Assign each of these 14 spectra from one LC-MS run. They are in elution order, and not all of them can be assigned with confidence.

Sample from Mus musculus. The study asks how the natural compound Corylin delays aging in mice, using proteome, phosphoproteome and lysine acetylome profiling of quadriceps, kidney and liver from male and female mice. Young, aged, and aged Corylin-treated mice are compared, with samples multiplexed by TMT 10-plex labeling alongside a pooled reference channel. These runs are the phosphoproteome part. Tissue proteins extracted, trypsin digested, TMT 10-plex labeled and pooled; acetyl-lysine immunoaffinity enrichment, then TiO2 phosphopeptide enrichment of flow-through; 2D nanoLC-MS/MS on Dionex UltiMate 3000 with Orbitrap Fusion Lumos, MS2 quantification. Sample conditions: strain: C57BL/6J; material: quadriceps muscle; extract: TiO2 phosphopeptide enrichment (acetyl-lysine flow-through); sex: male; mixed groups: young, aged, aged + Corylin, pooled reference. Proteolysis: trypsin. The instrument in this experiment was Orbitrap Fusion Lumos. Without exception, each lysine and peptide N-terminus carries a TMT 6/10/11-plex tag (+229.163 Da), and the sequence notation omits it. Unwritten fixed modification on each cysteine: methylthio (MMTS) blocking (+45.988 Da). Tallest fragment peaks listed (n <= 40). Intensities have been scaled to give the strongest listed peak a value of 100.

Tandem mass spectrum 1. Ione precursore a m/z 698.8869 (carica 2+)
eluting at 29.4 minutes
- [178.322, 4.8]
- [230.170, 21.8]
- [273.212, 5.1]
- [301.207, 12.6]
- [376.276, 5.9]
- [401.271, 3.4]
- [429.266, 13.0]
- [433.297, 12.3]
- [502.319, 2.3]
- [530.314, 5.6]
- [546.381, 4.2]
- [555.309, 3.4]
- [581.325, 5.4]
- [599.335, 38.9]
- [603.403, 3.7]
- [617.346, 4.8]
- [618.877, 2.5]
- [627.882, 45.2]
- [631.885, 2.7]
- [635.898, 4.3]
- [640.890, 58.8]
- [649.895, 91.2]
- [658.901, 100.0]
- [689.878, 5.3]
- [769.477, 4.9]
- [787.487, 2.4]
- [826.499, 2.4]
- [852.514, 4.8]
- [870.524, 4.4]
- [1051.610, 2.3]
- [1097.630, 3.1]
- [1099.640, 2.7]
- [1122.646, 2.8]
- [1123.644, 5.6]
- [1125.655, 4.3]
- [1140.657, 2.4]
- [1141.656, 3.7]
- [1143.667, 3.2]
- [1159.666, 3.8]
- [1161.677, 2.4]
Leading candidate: AQTS(+79.97)PGLGK
Posterior probability: 98%
Not ruled out: n/a
Mass error: +4.6 ppm
Fragment assignments: 230.170 = whole tag, 273.212 = a_1, 301.207 = b_1, 376.276 = y_1, 401.271 = a_2, 429.266 = b_2, 433.297 = y_2, 502.319 = a_3, 530.314 = b_3, 546.381 = y_3, 599.335 = b_4-H3PO4, 603.403 = y_4, 649.895 = precursor-H3PO4 2+, 689.878 = precursor-H2O 2+, 769.477 = y_6-H3PO4, 870.524 = y_7-H3PO4

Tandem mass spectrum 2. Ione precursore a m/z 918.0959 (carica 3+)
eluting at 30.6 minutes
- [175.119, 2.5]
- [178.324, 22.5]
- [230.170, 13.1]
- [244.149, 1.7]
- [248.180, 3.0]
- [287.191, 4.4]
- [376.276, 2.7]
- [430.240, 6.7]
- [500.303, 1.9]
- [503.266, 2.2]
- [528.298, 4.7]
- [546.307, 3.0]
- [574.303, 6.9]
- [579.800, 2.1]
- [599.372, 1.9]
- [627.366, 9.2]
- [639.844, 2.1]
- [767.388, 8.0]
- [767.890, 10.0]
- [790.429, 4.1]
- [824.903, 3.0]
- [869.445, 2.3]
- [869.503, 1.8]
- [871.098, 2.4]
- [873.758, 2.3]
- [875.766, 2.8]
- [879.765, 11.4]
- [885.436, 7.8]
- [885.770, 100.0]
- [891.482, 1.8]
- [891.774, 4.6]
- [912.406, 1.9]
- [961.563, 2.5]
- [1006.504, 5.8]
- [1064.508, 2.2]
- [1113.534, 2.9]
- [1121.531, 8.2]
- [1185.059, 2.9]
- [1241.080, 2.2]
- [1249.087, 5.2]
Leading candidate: GPGSVYTDDGS(+79.97)ETSESSKPASR
Posterior probability: 80%
Not ruled out: GPGSVYTDDGSETS(+79.97)ESSKPASR (prob. 10%); GPGSVYTDDGSET(+79.97)SESSKPASR (prob. 5%)
Fragment assignments under the best match: 175.119 = y_1, 230.170 = whole tag, 287.191 = b_1, 430.240 = y_4, 500.303 = a_4, 528.298 = b_4, 599.372 = a_5, 627.366 = b_5, 639.844 = y_10 2+, 767.388 = y_13-H3PO4 2+, 767.890 = y_13-H3PO4 2+ 13C, 790.429 = b_6, 824.903 = y_14-H3PO4 2+, 885.436 = precursor-H3PO4 3+, 891.482 = b_7, 961.563 = y_7, 1006.504 = b_8, 1121.531 = b_9

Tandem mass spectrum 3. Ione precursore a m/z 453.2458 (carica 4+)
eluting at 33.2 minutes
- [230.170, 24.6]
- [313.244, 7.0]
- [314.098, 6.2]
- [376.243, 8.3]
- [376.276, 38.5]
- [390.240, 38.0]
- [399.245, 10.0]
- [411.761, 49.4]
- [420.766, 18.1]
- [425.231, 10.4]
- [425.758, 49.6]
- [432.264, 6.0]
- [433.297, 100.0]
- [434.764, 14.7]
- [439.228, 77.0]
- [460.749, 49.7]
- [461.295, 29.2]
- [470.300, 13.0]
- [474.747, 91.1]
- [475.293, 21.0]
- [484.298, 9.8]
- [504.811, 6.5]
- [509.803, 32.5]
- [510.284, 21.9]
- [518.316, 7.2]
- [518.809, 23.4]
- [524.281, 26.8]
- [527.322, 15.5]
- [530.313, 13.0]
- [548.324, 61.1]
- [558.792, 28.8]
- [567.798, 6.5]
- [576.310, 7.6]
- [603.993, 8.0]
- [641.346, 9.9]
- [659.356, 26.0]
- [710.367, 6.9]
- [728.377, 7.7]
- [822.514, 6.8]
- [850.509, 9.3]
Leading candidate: S(+79.97)RPLNAVSQDGK
Posterior probability: 99%
Not ruled out: n/a
Mass error: -0.6 ppm
Fragment assignments: 230.170 = whole tag, 376.276 = y_1, 390.240 = b_5-H3PO4 2+, 425.758 = b_6-H3PO4 2+, 433.297 = y_2, 439.228 = b_5 2+, 474.747 = b_6 2+, 475.293 = b_7-H3PO4 2+, 518.809 = b_8-H3PO4 2+, 524.281 = b_7 2+, 530.313 = y_3-H2O, 548.324 = y_3, 558.792 = b_8-H2O 2+, 567.798 = b_8 2+, 603.993 = precursor 3+, 659.356 = y_4-NH3, 850.509 = b_6-H3PO4

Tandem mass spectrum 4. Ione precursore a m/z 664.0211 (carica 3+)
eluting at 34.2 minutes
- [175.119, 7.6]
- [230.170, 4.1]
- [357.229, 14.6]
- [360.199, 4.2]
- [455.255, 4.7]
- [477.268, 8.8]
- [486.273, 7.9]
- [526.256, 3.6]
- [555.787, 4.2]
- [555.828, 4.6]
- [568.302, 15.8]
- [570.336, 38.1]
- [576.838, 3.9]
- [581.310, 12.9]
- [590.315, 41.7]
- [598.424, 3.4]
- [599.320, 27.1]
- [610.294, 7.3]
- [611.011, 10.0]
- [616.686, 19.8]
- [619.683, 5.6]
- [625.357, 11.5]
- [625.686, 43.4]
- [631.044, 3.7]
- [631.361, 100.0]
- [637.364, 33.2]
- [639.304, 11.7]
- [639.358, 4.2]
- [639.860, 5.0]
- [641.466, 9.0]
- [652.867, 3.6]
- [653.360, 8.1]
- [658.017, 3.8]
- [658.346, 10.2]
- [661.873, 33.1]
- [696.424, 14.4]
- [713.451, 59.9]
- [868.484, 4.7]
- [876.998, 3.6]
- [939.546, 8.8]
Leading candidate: LVRDPEGRTS(+79.97)PLGGAR
Posterior probability: 98%
Not ruled out: n/a
Mass error: +2.8 ppm
Fragment assignments: 175.119 = y_1, 230.170 = whole tag, 357.229 = b_4 2+, 360.199 = y_4, 477.268 = y_10-H3PO4 2+, 526.256 = y_10 2+, 570.336 = y_6, 576.838 = b_8 2+, 590.315 = y_12-H3PO4 2+, 598.424 = b_3, 631.361 = precursor-H3PO4 3+, 639.304 = y_12 2+, 639.358 = y_7-H3PO4, 658.017 = precursor-H2O 3+, 658.346 = precursor-NH3 3+, 661.873 = b_10-H3PO4 2+, 696.424 = b_4-NH3, 713.451 = b_4, 939.546 = b_6

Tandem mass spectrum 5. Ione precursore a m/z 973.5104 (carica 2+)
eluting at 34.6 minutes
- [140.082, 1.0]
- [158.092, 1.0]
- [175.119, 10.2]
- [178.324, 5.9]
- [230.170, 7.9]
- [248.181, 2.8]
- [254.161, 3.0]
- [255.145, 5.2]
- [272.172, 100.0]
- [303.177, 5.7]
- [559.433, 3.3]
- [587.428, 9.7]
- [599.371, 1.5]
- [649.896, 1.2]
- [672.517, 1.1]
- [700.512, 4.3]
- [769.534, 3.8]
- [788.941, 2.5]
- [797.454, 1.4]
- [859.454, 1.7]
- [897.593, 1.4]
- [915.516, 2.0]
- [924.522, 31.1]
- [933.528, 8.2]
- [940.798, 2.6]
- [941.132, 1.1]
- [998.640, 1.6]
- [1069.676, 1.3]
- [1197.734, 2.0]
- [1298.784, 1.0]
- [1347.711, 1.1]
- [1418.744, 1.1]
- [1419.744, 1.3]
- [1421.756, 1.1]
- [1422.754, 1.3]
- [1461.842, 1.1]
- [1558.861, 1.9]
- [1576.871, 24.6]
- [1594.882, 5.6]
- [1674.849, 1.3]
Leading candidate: KIS(+79.97)QTAQTYDPR
Posterior probability: 85%
Not ruled out: KISQT(+79.97)AQTYDPR (prob. 10%)
Mass error: -0.7 ppm
Fragment assignments under the best match: 158.092 = y_1-NH3, 175.119 = y_1, 230.170 = whole tag, 254.161 = y_2-H2O, 255.145 = y_2-NH3, 272.172 = y_2, 559.433 = a_1, 587.428 = b_1, 599.371 = b_7-H3PO4 2+, 649.896 = b_8-H3PO4 2+, 672.517 = a_2, 700.512 = b_2, 769.534 = b_3-H3PO4, 788.941 = b_10-H3PO4 2+, 897.593 = b_4-H3PO4, 924.522 = precursor-H3PO4 2+, 998.640 = b_5-H3PO4, 1069.676 = b_6-H3PO4, 1197.734 = b_7-H3PO4, 1298.784 = b_8-H3PO4, 1461.842 = b_9-H3PO4, 1576.871 = b_10-H3PO4, 1674.849 = b_10

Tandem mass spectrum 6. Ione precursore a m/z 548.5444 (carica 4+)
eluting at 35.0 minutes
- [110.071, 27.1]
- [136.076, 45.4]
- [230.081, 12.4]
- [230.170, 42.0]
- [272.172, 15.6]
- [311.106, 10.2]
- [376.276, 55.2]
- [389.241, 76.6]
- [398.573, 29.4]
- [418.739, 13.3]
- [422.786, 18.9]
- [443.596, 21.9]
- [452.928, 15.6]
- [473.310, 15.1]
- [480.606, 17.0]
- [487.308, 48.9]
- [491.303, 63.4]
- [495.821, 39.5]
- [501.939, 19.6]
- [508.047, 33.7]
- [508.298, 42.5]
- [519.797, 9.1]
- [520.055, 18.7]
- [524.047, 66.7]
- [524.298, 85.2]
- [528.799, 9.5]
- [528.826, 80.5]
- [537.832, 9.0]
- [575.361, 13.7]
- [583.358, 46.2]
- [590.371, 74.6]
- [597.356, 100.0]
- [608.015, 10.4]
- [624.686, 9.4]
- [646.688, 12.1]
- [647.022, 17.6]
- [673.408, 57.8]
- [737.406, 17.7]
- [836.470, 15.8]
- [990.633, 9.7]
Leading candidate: GSIKET(+79.97)HYM(+15.99)VDK
Posterior probability: 98%
Not ruled out: n/a
Mass error: +5.5 ppm
Fragment assignments: 110.071 = imm(H), 136.076 = imm(Y), 230.170 = whole tag, 311.106 = int. YM(+15.99), 376.276 = y_1, 422.786 = b_4 2+, 487.308 = b_3, 491.303 = y_2, 524.047 = precursor-H3PO4 4+, 524.298 = precursor-H3PO4 4+ 13C, 528.826 = b_6-H3PO4 2+, 590.371 = y_3, 597.356 = b_7-H3PO4 2+, 673.408 = y_4-CH4SO, 737.406 = y_4, 836.470 = y_5-CH4SO

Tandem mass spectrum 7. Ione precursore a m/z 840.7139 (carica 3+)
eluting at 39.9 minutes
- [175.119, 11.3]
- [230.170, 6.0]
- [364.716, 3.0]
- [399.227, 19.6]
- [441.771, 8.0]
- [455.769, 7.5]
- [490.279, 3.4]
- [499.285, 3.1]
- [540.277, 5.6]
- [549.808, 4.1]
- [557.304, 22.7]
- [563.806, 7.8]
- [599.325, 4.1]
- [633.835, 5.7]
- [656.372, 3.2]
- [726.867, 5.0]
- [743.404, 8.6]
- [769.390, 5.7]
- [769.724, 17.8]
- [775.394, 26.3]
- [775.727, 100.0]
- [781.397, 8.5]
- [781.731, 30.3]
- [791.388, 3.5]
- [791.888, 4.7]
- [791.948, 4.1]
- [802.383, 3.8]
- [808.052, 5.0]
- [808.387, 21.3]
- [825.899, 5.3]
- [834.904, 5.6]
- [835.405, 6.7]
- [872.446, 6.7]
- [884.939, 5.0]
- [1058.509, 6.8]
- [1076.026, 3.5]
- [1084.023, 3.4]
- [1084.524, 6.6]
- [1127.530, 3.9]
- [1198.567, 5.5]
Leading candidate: VERGGS(+79.97)ISEAS(+79.97)GEESVPLGDR
Posterior probability: 99%
Not ruled out: n/a
Mass error: +2.1 ppm
Fragment assignments: 175.119 = y_1, 230.170 = whole tag, 364.716 = b_5 2+, 399.227 = b_6-H3PO4 2+, 455.769 = b_7-H3PO4 2+, 499.285 = b_8-H3PO4 2+, 540.277 = y_5-NH3, 557.304 = y_5, 563.806 = b_9-H3PO4 2+, 599.325 = b_10-H3PO4 2+, 656.372 = y_6, 743.404 = y_7, 808.052 = precursor-H3PO4 3+, 872.446 = y_8, 1058.509 = y_10, 1127.530 = y_11-H3PO4, 1198.567 = y_12-H3PO4

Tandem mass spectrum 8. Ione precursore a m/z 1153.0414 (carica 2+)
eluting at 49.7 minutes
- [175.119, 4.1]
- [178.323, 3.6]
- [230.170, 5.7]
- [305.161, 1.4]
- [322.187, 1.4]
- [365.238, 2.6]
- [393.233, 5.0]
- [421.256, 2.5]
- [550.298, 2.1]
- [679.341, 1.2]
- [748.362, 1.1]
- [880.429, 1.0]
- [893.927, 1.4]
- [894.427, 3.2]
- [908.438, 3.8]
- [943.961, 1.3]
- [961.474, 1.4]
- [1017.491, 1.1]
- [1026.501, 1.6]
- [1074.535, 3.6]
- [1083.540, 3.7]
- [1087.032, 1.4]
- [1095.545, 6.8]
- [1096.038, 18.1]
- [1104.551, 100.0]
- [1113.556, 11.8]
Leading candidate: YPGREVGEENVS(+79.97)EEVFR
Posterior probability: 90%
Not ruled out: n/a
Mass error: +2.4 ppm
Fragment assignments: 175.119 = y_1, 230.170 = whole tag, 305.161 = y_2-NH3, 322.187 = y_2, 365.238 = a_1, 393.233 = b_1, 421.256 = y_3, 550.298 = y_4, 679.341 = y_5, 748.362 = y_6-H3PO4, 893.927 = b_14-H3PO4 2+, 961.474 = y_8-H3PO4

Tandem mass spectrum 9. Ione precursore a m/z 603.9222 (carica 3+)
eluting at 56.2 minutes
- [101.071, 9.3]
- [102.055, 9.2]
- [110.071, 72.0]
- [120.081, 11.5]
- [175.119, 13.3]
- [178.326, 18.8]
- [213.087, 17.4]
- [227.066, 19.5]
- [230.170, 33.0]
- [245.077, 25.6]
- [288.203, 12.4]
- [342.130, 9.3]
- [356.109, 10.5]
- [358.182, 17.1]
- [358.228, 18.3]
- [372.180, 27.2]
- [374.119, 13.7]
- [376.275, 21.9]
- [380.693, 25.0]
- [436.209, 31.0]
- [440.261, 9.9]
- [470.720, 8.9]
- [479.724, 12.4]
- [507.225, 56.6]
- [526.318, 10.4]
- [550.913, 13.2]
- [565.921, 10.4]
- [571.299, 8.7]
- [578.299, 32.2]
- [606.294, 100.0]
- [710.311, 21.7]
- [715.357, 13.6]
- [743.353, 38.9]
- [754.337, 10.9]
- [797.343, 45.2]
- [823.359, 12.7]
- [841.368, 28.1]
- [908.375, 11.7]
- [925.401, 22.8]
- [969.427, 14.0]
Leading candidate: QCVHQSCFTS(+79.97)LR
Posterior probability: 75%
Not ruled out: QCVHQSCFT(+79.97)SLR (prob. 20%); QCVHQS(+79.97)CFTSLR (prob. 5%)
Fragment assignments under the best match: 101.071 = imm(Q), 110.071 = imm(H), 120.081 = imm(F), 175.119 = y_1, 230.170 = whole tag, 288.203 = y_2, 358.228 = b_1, 372.180 = b_4 2+, 436.209 = b_5 2+, 470.720 = b_6-H2O 2+, 479.724 = b_6 2+, 507.225 = b_2, 578.299 = a_3, 606.294 = b_3, 715.357 = a_4, 743.353 = b_4, 754.337 = y_6-H3PO4, 841.368 = y_7-H3PO4, 969.427 = y_8-H3PO4

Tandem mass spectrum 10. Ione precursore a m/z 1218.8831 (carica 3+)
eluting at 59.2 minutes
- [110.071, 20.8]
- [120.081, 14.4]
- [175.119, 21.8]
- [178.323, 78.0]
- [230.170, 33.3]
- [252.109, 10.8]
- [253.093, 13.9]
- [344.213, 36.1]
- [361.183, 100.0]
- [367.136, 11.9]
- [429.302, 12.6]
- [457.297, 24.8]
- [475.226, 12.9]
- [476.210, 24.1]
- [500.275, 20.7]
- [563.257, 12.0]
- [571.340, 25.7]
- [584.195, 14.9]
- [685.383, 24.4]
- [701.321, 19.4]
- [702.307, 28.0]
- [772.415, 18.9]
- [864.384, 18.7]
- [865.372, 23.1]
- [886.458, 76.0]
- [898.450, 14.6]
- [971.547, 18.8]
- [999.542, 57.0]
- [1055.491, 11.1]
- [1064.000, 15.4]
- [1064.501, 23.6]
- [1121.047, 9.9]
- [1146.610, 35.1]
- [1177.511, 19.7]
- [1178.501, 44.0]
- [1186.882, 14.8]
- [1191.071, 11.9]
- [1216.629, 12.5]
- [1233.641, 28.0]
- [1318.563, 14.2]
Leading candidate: NLNNSNLFSPVNHDSEDLAS(+79.97)PSEYPENGER
Posterior probability: 95%
Not ruled out: n/a
Mass error: +4.5 ppm
Fragment assignments: 110.071 = imm(H), 120.081 = imm(F), 175.119 = y_1, 230.170 = whole tag, 252.109 = int. NH, 253.093 = int. HD, 344.213 = b_1, 361.183 = y_3, 367.136 = int. NHD, 429.302 = a_2, 457.297 = b_2, 475.226 = y_4, 563.257 = int. PVNHD, 571.340 = b_3, 685.383 = b_4, 701.321 = y_6, 772.415 = b_5, 864.384 = y_7, 886.458 = b_6, 898.450 = b_14 2+, 971.547 = a_7, 999.542 = b_7, 1055.491 = b_17-NH3 2+, 1064.000 = b_17 2+, 1064.501 = b_17 2+ 13C, 1146.610 = b_8, 1177.511 = y_10, 1233.641 = b_9

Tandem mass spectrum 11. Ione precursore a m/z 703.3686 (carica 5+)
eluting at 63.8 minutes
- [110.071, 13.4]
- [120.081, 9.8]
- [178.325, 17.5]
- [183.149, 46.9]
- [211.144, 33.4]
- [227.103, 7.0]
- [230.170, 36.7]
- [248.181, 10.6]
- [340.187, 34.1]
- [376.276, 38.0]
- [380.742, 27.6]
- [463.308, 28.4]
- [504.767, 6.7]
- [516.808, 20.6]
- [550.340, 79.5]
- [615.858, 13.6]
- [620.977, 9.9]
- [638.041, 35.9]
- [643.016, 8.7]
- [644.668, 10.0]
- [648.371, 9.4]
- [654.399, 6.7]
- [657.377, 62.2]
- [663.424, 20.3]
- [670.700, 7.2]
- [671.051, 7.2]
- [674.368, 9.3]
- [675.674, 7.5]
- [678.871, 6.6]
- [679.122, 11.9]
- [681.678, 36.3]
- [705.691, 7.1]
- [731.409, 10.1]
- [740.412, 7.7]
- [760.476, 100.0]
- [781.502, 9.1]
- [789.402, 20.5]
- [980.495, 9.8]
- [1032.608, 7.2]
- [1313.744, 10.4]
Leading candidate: AGSKETPTT(+79.97)PS(+79.97)PEGVTAAPLEIPISSK
Posterior probability: 85%
Not ruled out: n/a
Mass error: -0.2 ppm
Fragment assignments: 183.149 = int. PL-CO, 211.144 = int. PL, 227.103 = int. PE, 230.170 = whole tag, 340.187 = int. PLE, 376.276 = y_1, 380.742 = y_5 2+, 463.308 = y_2, 516.808 = b_6 2+, 550.340 = y_3, 615.858 = b_8 2+, 657.377 = b_9-H3PO4 2+, 663.424 = y_4, 760.476 = y_5, 789.402 = b_11-H3PO4 2+, 980.495 = b_15-H3PO4 2+, 1032.608 = b_6, 1313.744 = b_9-H3PO4

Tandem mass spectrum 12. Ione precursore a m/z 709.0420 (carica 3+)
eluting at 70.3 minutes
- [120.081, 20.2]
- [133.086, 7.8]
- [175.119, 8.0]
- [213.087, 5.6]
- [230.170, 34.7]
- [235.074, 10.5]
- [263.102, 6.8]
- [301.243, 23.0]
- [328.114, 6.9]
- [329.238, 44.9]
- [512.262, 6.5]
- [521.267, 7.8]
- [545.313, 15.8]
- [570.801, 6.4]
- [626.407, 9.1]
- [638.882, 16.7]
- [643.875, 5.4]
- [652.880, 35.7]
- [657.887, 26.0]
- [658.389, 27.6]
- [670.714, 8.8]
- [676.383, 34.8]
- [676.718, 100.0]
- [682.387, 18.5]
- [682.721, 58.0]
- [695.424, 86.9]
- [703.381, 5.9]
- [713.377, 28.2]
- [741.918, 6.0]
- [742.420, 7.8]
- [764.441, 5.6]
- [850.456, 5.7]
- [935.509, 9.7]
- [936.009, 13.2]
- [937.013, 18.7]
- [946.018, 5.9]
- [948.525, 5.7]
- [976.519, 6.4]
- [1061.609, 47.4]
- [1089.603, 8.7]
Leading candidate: VTDLSEKT(+79.97)PFFFR
Posterior probability: 65%
Not ruled out: VTDLS(+79.97)EKTPFFFR (prob. 25%)
Fragment assignments under the best match: 120.081 = imm(F), 175.119 = y_1, 230.170 = whole tag, 301.243 = a_1, 329.238 = b_1, 545.313 = b_3, 657.887 = b_8-H3PO4 2+, 658.389 = b_8-H3PO4 2+ 13C, 676.383 = precursor-H3PO4 3+, 713.377 = y_5, 741.918 = y_10-H3PO4 2+, 742.420 = y_10-H3PO4 2+ 13C

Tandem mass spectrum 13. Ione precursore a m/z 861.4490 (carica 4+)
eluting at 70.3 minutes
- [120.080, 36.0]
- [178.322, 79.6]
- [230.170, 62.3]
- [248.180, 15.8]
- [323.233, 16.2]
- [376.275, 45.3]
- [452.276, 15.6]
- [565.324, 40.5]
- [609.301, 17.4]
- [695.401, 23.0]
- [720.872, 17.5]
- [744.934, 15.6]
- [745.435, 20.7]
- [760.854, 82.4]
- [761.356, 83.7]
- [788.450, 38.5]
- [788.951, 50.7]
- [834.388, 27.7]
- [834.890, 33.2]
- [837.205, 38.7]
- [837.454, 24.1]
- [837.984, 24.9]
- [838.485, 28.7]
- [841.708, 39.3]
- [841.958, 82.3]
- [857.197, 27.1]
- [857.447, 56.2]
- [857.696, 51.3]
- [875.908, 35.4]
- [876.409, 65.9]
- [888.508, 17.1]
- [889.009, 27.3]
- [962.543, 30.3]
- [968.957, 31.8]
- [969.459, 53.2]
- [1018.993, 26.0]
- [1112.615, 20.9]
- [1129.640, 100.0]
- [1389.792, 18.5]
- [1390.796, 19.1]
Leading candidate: NKY(+79.97)GSETSDFTVSVFIPEEELRK
Posterior probability: 90%
Not ruled out: NKYGS(+79.97)ETSDFTVSVFIPEEELRK (prob. 5%)
Mass error: -0.2 ppm
Fragment assignments under the best match: 120.080 = imm(F), 230.170 = whole tag, 323.233 = y_3 2+, 376.275 = y_1, 452.276 = y_5 2+, 565.324 = y_7 2+, 609.301 = b_6 2+, 695.401 = y_9 2+, 744.934 = y_10 2+, 745.435 = y_10 2+ 13C, 760.854 = b_9 2+, 761.356 = b_9 2+ 13C, 788.450 = y_11 2+, 788.951 = y_11 2+ 13C, 834.388 = b_10 2+, 834.890 = b_10 2+ 13C, 837.984 = y_12 2+, 838.485 = y_12 2+ 13C, 857.197 = precursor-NH3 4+, 857.447 = precursor-NH3 4+ 13C, 857.696 = precursor-NH3 4+ 13C2, 875.908 = b_11-H2O 2+, 876.409 = b_11-H2O 2+ 13C, 888.508 = y_13 2+, 889.009 = y_13 2+ 13C, 968.957 = b_13-H2O 2+, 969.459 = b_13-H2O 2+ 13C, 1018.993 = b_14-NH3 2+, 1112.615 = y_7-NH3, 1129.640 = y_7, 1389.792 = y_9, 1390.796 = y_9 13C

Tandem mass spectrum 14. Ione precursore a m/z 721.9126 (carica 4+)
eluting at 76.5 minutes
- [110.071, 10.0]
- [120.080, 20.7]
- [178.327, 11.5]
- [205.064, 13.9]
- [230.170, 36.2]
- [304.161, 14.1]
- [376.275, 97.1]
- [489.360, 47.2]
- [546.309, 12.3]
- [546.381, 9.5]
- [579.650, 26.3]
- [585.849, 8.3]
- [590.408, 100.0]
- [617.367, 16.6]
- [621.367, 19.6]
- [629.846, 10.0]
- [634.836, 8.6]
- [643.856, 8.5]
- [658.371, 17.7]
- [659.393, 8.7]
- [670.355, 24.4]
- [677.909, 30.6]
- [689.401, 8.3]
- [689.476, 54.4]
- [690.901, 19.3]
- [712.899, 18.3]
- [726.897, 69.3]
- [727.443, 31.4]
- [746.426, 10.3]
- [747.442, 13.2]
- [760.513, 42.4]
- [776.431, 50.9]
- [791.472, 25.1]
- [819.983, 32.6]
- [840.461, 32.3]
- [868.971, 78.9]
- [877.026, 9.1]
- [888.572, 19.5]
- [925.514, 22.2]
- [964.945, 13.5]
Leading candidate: QVKS(+79.97)TGEALVQGLM(+15.99)GAAVTLK
Posterior probability: 60%
Not ruled out: QVKST(+79.97)GEALVQGLM(+15.99)GAAVTLK (prob. 35%)
Fragment assignments under the best match: 205.064 = int. M(+15.99)G, 230.170 = whole tag, 376.275 = y_1, 489.360 = y_2, 585.849 = b_7-H3PO4 2+, 590.408 = y_3, 621.367 = b_8-H3PO4 2+, 634.836 = b_7 2+, 670.355 = b_8 2+, 677.909 = b_9-H3PO4 2+, 689.476 = y_4, 726.897 = b_9 2+, 727.443 = b_10-H3PO4 2+, 760.513 = y_5, 776.431 = b_10 2+, 791.472 = b_11-H3PO4 2+, 819.983 = b_12-H3PO4 2+, 840.461 = b_11 2+, 868.971 = b_12 2+, 888.572 = y_7, 925.514 = b_13 2+